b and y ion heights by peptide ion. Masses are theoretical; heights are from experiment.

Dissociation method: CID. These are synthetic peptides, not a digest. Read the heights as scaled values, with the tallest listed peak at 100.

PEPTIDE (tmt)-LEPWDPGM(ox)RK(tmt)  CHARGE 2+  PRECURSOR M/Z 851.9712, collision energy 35
343.25: 2 = b1
376.28: 2 = y1
417.25: 4 = y5++
472.30: 11 = b2
616.33: 3 = y8++
755.43: 1 = b4
833.49: 75 = y5
870.46: 100 = b5
1231.65: 7 = y8
1327.67: 1 = b9

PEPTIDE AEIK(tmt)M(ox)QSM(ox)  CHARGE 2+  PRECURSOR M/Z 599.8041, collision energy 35
201.09: 8 = b2
253.09: 33 = y2
314.17: 6 = b3
381.14: 10 = y3
409.74: 3 = b5++
443.22: 19 = y5++
473.77: 12 = b6++
499.76: 100 = y6++
517.28: 84 = b7++
528.18: 45 = y4
564.29: 6 = y7++
671.43: 83 = b4
818.46: 43 = b5
885.44: 38 = y5
946.52: 78 = b6
998.52: 6 = y6
1033.55: 35 = b7

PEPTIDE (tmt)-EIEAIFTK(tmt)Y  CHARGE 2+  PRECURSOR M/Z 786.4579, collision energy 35
359.21: 28 = b1
394.23: 7 = y4++
472.30: 17 = b2
539.34: 18 = y2
601.34: 45 = b3
607.36: 2 = y8++
640.39: 53 = y3
672.38: 67 = b4
695.92: 100 = b8++
787.46: 2 = y4
900.54: 22 = y5
932.53: 16 = b6
971.58: 29 = y6
1033.58: 9 = b7
1100.62: 24 = y7
1213.70: 19 = y8

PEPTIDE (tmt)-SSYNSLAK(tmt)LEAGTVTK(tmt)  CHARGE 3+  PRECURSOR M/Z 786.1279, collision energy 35
288.70: 2 = y3++
317.20: 9 = b1
367.73: 2 = y5++
376.28: 37 = y1
404.23: 6 = b2
477.32: 52 = y2
567.30: 12 = b3
576.39: 29 = y3
655.38: 78 = b8++
677.44: 22 = y4
681.34: 12 = b4
702.94: 30 = y9++
711.92: 100 = b9++
734.46: 90 = y5
738.46: 41 = y10++
768.37: 43 = b5
776.44: 64 = b10++
795.01: 9 = y11++
805.50: 66 = y6
811.96: 86 = b11++
838.52: 23 = y12++
840.47: 43 = b12++
881.46: 18 = b6
891.00: 59 = b13++
895.54: 27 = y13++
934.54: 49 = y7
940.53: 50 = b14++
952.49: 14 = b7
977.07: 9 = y14++
991.05: 30 = b15++
1020.59: 14 = y15++
1047.62: 27 = y8
1309.75: 2 = b8
1404.88: 1 = y9
1475.92: 2 = y10
1551.88: 3 = b10
1622.92: 2 = b11
1679.94: 1 = b12

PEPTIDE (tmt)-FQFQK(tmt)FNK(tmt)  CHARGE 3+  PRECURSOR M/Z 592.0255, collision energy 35
188.64: 4 = y1++
376.28: 17 = y1
377.24: 25 = b1
490.32: 25 = y2
497.83: 25 = y4++
505.30: 24 = b2
561.86: 15 = y5++
569.34: 34 = b5++
635.39: 52 = y6++
637.39: 35 = y3
642.88: 28 = b6++
652.37: 11 = b3
699.42: 100 = y7++
780.42: 13 = b4
994.64: 4 = y4
1122.70: 1 = y5
1137.68: 2 = b5
1269.77: 1 = y6
1284.75: 1 = b6

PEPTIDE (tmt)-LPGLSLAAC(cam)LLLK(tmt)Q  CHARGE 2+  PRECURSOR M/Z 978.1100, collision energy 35
343.25: 28 = b1
440.31: 2 = b2
497.33: 4 = b3
504.33: 17 = y2
610.41: 11 = b4
617.42: 14 = y3
697.44: 10 = b5
729.95: 1 = y11++
730.50: 13 = y4
806.99: 31 = y13++
810.53: 10 = b6
843.59: 7 = y5
881.57: 15 = b7
905.08: 100 = b13++
952.60: 7 = b8
1003.62: 15 = y6
1074.65: 20 = y7
1112.63: 6 = b9
1145.69: 23 = y8
1225.72: 7 = b10
1258.78: 9 = y9
1338.80: 12 = b11
1345.81: 18 = y10
1451.89: 12 = b12
1458.89: 2 = y11
1515.91: 4 = y12
1612.97: 86 = y13

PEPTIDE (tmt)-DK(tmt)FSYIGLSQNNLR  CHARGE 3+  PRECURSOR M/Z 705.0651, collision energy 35
288.20: 2 = y2
345.20: 15 = b1
351.73: 8 = b2++
402.25: 3 = y3
425.27: 12 = b3++
468.78: 37 = b4++
507.79: 2 = y9++
516.29: 9 = y4
550.31: 93 = b5++
606.86: 75 = b6++
635.37: 69 = b7++
644.35: 13 = y5
691.91: 39 = b8++
731.38: 47 = y6
735.42: 22 = b9++
799.45: 7 = b10++
844.46: 17 = y7
849.52: 2 = b3
856.47: 19 = b11++
885.00: 31 = y13++
901.48: 100 = y8
913.50: 31 = b12++
936.56: 3 = b4
970.04: 24 = b13++
1014.57: 32 = y9
1099.62: 6 = b5
1177.63: 10 = y10
1212.70: 4 = b6
1264.66: 8 = y11
1269.72: 3 = b7
1382.81: 2 = b8
1411.73: 3 = y12

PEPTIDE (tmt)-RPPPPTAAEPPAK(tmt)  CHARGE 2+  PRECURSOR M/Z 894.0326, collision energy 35
376.28: 8 = y1
386.27: 21 = b1
438.27: 1 = b6++
447.31: 3 = y2
483.32: 1 = b2
544.37: 10 = y3
573.83: 2 = b9++
604.35: 8 = y10++
622.35: 3 = b10++
641.42: 100 = y4
652.87: 3 = y11++
701.40: 17 = y12++
706.40: 1 = b12++
770.46: 3 = y5
841.50: 3 = y6
875.53: 2 = b6
912.54: 2 = y7
946.57: 2 = b7
1017.60: 7 = b8
1110.64: 2 = y9
1146.65: 76 = b9
1207.69: 10 = y10
1243.70: 2 = b10
1304.74: 3 = y11
1401.79: 37 = y12
1411.79: 4 = b12

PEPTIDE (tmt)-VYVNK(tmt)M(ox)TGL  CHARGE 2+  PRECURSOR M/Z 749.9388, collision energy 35
329.24: 88 = b1
437.21: 2 = y4
454.76: 2 = y6++
492.30: 67 = b2
504.29: 2 = y7++
531.84: 78 = b5++
585.82: 2 = y8++
591.37: 57 = b3
605.36: 78 = b6++
655.88: 80 = b7++
684.39: 73 = b8++
705.41: 31 = b4
794.46: 16 = y5
908.51: 55 = y6
1007.58: 39 = y7
1062.67: 12 = b5
1170.64: 100 = y8